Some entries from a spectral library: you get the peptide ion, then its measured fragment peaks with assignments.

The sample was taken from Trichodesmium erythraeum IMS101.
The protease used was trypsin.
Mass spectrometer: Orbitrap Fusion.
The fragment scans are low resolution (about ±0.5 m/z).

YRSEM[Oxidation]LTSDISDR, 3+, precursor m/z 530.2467
129.20	169	?
130.13	173	?
135.98	254	Imm-Y
143.01	184	?
173.09	173	?
174.99	596	y_1
201.18	243	?
296.04	258	?
297.12	224	?
298.09	184	?
336.13	208	?
342.11	327	b_5^2
343.05	223	?
344.95	193	?
377.14	248	y_3
385.96	222	?
402.69	180	?
404.11	173	?
406.30	260	?
408.83	220	?
412.08	185	?
417.17	308	?
417.68	380	?
449.14	223	b_7^2
467.12	330	?
481.21	177	?
484.24	195	?
490.21	882	y_4
491.26	170	y_4+i
508.70	278	?
509.14	447	?
509.61	222	?
517.50	182	?
524.61	402	?
536.16	417	b_4
537.12	186	b_4+i
538.74	400	?
539.24	331	?
541.13	237	?
545.17	192	?
548.24	209	?
564.26	205	?
588.19	239	y_5-NH3
588.69	402	?
590.16	192	?
591.19	354	?
605.21	463	y_5
619.15	380	?
637.75	999	?
648.91	303	?
683.23	710	b_5
684.21	244	b_5+i
692.22	850	y_6
693.28	316	y_6+i
710.17	184	?
722.28	262	?
729.29	210	?
733.25	170	?
738.26	172	?
768.30	374	?
789.28	194	?
793.33	341	y_7
796.35	282	b_6
805.36	253	?
Confidence in the match: 0.99

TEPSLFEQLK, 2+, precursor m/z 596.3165
130.13	110	?
140.00	158	?
147.08	164	y_1
157.08	210	?
159.01	179	?
167.04	131	?
167.99	88	?
169.08	130	?
169.98	103	?
173.08	93	?
175.02	134	?
185.04	332	?
186.07	87	?
187.04	83	?
199.09	134	?
201.12	120	?
203.01	843	a_2
204.09	82	?
231.01	315	b_2
242.04	103	?
260.12	101	y_2
277.02	115	?
280.08	153	?
288.09	82	?
299.09	98	?
315.12	119	?
346.92	106	?
355.03	106	?
356.04	138	?
357.04	232	?
357.99	114	?
360.08	96	?
365.00	90	?
370.14	95	y_3-H2O
371.11	133	y_3-NH3
388.17	140	y_3
402.13	106	?
405.16	123	?
432.13	94	?
446.13	85	?
481.19	537	y_8^2
481.71	147	?
482.22	121	?
499.17	105	y_4-H2O
504.23	168	?
517.20	280	y_4
528.11	91	b_5
538.14	90	?
546.17	83	?
556.22	128	?
574.22	221	?
664.27	539	y_5
665.28	222	y_5+i
702.26	270	?
777.37	705	y_6
778.35	196	y_6+i
846.30	93	?
864.36	999	y_7
865.45	383	y_7+i
874.35	129	?
878.27	87	?
961.42	695	y_8
962.47	333	y_8+i
1015.40	167	?
Confidence in the match: 0.99

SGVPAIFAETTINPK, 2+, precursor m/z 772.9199
136.03	348	?
141.09	206	?
147.07	190	y_1
157.02	233	?
169.01	999	?
199.12	204	?
227.10	227	y_2-NH3
244.07	451	y_2 or b_3
282.09	636	?
341.09	200	b_4
358.13	434	y_3
401.16	348	?
402.17	188	?
412.15	270	b_5
413.10	207	?
472.15	205	?
498.01	228	?
516.06	251	?
526.25	238	?
549.17	196	?
583.30	209	?
583.75	199	?
593.27	229	?
597.23	195	?
626.21	260	?
630.20	236	?
651.18	196	?
656.27	215	y_6-NH3
657.39	260	?
673.24	282	y_6
674.80	195	?
692.97	279	?
697.05	364	?
708.25	189	?
715.20	188	?
715.97	250	?
720.81	283	?
721.39	258	?
722.40	398	?
723.35	405	?
729.62	193	?
768.53	268	?
777.33	193	?
782.23	217	?
795.10	330	?
802.33	375	y_7
802.98	223	?
819.39	239	?
839.30	192	?
847.33	256	?
855.35	194	?
865.19	200	?
867.66	216	?
873.39	528	y_8
874.36	205	y_8+i
887.55	199	?
930.90	248	?
944.56	192	?
974.45	214	?
1020.39	939	y_9
1020.84	199	?
1021.40	421	?
1133.52	345	y_10
1204.56	225	y_11
Confidence in the match: 0.99

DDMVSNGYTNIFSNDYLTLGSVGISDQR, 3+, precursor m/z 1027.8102
136.01	209	Imm-Y
175.07	98	y_1
187.11	165	?
230.98	118	b_2
286.09	102	y_2-NH3
303.09	619	y_2
304.00	99	?
317.08	134	?
335.07	101	?
350.99	149	?
361.95	342	b_3
378.98	88	?
418.13	166	y_3
461.11	128	b_4
464.12	184	?
470.08	124	?
505.20	267	y_4
506.18	182	?
532.16	88	?
548.05	92	b_5
618.14	95	y_5
619.21	91	?
675.25	565	y_6
676.24	306	y_6+i
715.28	108	?
719.15	171	b_7
733.22	155	?
756.28	91	y_7-H2O
774.30	233	y_7
775.27	100	y_7+i
846.27	94	?
853.28	89	?
854.22	95	?
861.34	222	y_8
862.29	160	?
862.69	106	y_16^2
887.23	171	?
890.48	105	?
891.15	114	?
900.33	135	y_9-H2O
901.33	168	y_9-NH3
918.37	999	y_9
919.31	298	y_9+i
966.26	100	b_9-NH3 or b_17-H2O^2
977.22	99	?
1006.39	89	?
1031.41	271	y_10
1032.49	115	y_10+i
1033.37	122	?
1062.33	101	?
1064.64	112	?
1065.42	95	?
1114.43	112	?
1115.44	101	?
1125.90	97	?
1126.32	99	?
1132.48	422	y_11
1133.44	248	y_11+i
1178.52	91	?
1182.63	111	?
1210.40	144	b_11
1245.55	146	y_12
1261.55	147	?
1587.71	100	?
Confidence in the match: 0.99